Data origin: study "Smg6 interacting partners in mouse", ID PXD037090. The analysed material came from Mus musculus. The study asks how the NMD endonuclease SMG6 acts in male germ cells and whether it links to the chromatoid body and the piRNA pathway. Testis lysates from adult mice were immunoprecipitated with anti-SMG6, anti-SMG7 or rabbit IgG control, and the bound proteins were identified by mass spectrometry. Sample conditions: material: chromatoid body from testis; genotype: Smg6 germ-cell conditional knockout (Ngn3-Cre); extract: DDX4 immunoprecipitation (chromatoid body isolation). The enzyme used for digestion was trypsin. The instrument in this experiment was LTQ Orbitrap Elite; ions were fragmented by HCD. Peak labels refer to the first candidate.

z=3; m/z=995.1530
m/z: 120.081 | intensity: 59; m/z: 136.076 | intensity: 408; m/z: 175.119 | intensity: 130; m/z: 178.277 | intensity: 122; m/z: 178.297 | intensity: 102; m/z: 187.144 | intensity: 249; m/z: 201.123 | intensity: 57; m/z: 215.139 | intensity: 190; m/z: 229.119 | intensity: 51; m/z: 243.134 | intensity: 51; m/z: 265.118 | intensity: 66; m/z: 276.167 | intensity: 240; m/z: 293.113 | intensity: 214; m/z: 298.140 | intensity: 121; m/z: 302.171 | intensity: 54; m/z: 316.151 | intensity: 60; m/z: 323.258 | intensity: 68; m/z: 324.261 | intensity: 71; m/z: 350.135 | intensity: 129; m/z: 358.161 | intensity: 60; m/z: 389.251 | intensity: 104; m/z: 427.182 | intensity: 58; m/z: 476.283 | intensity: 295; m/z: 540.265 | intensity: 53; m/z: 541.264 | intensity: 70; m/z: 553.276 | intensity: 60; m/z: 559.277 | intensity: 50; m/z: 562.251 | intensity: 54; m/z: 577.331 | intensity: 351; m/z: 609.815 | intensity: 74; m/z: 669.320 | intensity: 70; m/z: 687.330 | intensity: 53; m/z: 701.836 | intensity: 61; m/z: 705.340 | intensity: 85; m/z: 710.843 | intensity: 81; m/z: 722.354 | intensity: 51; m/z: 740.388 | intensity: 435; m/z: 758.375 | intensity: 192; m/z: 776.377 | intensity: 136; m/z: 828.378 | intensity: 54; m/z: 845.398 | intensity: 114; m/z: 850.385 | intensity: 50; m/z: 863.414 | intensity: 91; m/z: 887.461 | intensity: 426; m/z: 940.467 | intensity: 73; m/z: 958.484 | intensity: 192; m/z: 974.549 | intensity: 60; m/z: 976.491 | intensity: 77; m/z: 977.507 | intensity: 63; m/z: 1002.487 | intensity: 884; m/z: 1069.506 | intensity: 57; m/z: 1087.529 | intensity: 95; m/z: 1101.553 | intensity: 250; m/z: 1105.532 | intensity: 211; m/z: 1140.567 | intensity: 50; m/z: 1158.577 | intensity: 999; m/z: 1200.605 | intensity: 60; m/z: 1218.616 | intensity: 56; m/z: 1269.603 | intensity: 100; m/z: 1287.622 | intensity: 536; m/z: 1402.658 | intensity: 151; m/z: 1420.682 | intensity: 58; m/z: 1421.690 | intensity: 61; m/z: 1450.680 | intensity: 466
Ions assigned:
y_1	175.119
y_2	276.167
y_3	389.251
y_4	476.283
y_5	577.331
y_6	740.388
y_7	887.461
y_8	1002.487
y_9	1101.553
y_10	1158.577
y_11	1287.622
y_12	1450.680
b_2	215.139
b_3	302.171
b_7	705.340
b_8	776.377
b_9	863.414
b_10	976.491
b_11	1105.532
b_12	1218.616
b_14	1420.682
y_10-H2O	1140.567
y_11-H2O	1269.603
b_6-H2O	559.277
b_7-H2O	687.330
b_8-H2O	758.375
b_9-H2O	845.398
b_10-H2O	958.484
b_11-H2O	1087.529
b_12-H2O	1200.605
b_14-H2O	1402.658
a_2	187.144
int LS	201.123
int ID	229.119
int IE	243.134
int YT	265.118
int YE	293.113
int IDS-H2O	298.140
int IDS	316.151
int YEG	350.135
int EID	358.161
imm. F	120.081
imm. Y	136.076
b_14 iso1	1421.690
Likeliest peptide: TLSSSTQASIEIDSLYEGVDFYTSITR
Assignment confidence: confident
Runners-up: nothing close
Modifications: none
Chemical formula: C130H203N31O49
Calculated monoisotopic mass: 2982.4346 Da
Explained intensity: 87%
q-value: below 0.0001
Source protein: Heat shock-related 70 kDa protein 2 (Hspa2, P17156)
Position in protein: 276-302